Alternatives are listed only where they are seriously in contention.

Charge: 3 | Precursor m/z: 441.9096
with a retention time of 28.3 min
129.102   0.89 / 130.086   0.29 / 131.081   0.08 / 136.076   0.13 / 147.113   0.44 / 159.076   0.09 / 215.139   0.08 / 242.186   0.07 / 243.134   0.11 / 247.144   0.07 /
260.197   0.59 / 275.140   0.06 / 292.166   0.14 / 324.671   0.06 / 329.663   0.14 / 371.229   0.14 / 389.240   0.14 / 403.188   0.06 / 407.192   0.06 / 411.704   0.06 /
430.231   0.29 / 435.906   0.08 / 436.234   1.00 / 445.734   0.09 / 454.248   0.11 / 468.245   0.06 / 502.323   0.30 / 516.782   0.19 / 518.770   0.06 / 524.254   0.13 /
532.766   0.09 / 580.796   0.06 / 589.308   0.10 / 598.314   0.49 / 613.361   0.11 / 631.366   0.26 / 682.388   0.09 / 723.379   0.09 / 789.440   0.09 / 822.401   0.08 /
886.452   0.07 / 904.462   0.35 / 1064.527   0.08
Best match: KYKDGTELELK (0.99)
Chemical formula: C59H98N14O20
Theoretical neutral mass: 1322.7082 Da
Precursor mass error: -0.9 ppm
Share of listed intensity explained: 87%
Cleavages seen: 9 of 10
Precursor neutral mass: 1322.707 Da
Order not shown by the fragments: G5-T6
Ion assignments: y1-H2O 129.10; y1-NH3 130.09; int. GT-CO 131.08; imm Y 136.08; y1 147.11; int. GT 159.08; int. EL-CO 215.14; y2-H2O 242.19; int. EL 243.13; y2 260.20; b2-NH3 275.14; b2 292.17; y3-H2O 371.23; y3 389.24; b7-NH3++ 403.19; int. YKD 407.19; b7++ 411.70; precursor-H2O+++ 435.91; precursor-NH3+++ 436.23; b8++ 468.25; y4 502.32; y9++ 516.78; b9-NH3++ 524.25; b9++ 532.77; b10-NH3++ 580.80; b10++ 589.31; y10++ 598.31; y5-H2O 613.36; y5 631.37; y7 789.44; b7 822.40; y8-H2O 886.45; y8 904.46; b9 1064.53

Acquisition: Sampled organism(s): Homo sapiens. Recorded for this sample: clinical group: histologically normal; time: fetal; material: liver; extract: basic reversed-phase peptide fractionation; method: basic reversed-phase fractionation, LTQ Orbitrap Elite; fraction: 10. The spectra were recorded with HCD fragmentation.